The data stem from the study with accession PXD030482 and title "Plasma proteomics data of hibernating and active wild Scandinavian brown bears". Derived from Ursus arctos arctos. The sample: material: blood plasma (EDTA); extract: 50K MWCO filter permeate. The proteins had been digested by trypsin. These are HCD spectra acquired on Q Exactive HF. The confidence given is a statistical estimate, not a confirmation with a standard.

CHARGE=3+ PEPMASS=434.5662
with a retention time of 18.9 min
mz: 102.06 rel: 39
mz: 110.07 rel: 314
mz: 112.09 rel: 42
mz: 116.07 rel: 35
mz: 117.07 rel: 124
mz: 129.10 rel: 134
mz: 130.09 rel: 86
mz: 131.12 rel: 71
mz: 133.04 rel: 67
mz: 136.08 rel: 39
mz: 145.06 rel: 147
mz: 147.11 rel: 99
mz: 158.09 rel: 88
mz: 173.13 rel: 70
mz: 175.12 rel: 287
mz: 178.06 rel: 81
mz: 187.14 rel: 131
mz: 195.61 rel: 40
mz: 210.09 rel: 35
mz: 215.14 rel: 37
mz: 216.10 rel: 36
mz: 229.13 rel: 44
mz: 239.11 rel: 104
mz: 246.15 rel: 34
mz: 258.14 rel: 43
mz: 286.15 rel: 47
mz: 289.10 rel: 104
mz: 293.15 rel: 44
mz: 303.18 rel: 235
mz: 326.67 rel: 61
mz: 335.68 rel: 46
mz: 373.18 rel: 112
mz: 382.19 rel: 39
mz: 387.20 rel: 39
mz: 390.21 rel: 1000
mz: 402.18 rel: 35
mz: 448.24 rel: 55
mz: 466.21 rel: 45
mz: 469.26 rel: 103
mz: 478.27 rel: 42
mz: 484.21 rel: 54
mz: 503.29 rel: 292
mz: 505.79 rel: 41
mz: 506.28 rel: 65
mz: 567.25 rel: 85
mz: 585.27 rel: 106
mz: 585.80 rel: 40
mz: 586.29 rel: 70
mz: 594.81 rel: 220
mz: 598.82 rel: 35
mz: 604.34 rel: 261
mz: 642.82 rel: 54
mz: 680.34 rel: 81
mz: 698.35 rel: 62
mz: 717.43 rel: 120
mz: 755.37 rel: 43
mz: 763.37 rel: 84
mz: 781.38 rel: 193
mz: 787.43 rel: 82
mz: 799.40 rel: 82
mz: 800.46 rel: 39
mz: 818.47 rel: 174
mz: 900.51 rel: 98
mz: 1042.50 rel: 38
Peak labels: y1 = 175.12; y2 = 246.15; y3 = 303.18; y4 = 390.21; y4^2 = 195.61; y5 = 503.29; y6 = 604.34; y7 = 717.43; y8 = 818.47; y9^2 = 478.27; b2 = 145.06; b5 = 484.21; b6 = 585.27; b7 = 698.35; b8 = 799.40; y1-NH3 = 158.09; y2-NH3 = 229.13; y3-NH3 = 286.15; y4-NH3 = 373.18; y8-H2O = 800.46; y9-H2O^2 = 469.26; y12-H2O^2 = 598.82; b5-H2O = 466.21; b6-H2O = 567.25; b7-H2O = 680.34; b8-H2O = 781.38; a2 = 117.07; int TL-CO = 187.14; int TL = 215.14; int SGA = 216.10; int TH = 239.11; int ISG = 258.14; Imm-H = 110.07; Imm-R-NH3 = 112.09
Leading candidate: SGTTHTLTISGAR (0.99)
Molecular formula: C53H92N18O20
Calculated mass: 1300.6735 Da
Precursor mass error: +2.5 ppm
Bond coverage: 10 of 12
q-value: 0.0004
Measured neutral mass: 1300.677 Da
Residues whose order the peaks leave open: S1-G2